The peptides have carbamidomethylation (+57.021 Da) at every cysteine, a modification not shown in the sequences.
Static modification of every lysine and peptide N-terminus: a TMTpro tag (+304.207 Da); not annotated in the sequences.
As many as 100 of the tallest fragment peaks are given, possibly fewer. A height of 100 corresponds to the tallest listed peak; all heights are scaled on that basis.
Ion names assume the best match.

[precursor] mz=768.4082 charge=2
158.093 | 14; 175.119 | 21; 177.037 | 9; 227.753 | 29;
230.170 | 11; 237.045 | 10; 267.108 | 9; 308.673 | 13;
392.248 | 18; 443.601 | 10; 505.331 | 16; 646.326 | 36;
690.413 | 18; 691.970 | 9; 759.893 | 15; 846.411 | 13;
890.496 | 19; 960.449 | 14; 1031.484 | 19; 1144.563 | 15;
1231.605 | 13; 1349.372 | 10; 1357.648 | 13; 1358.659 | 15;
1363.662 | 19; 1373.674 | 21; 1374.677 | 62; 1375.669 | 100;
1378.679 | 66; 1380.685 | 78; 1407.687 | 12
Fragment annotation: y1 175.119, y5 646.326, y7 846.411, y8 960.449, y9 1031.484, y10 1144.563, b1 392.248, b2 505.331, b4 690.413, b6 890.496, y1-NH3 158.093, precursor-NH3 2+ 759.893
Assignment: SLANAESQQQR
Estimated probability: 99%
Elemental formula: C56[13C]7H107N19[15N]2O23
Monoisotopic mass: 1534.8024 Da
Explained intensity: 30%
Cleavages seen: 6 of 10
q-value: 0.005

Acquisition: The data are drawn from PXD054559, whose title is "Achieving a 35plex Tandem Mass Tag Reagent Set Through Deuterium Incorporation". Sample: Homo sapiens. The sample: material: cells. The digesting enzyme was trypsin. Fragmentation: HCD.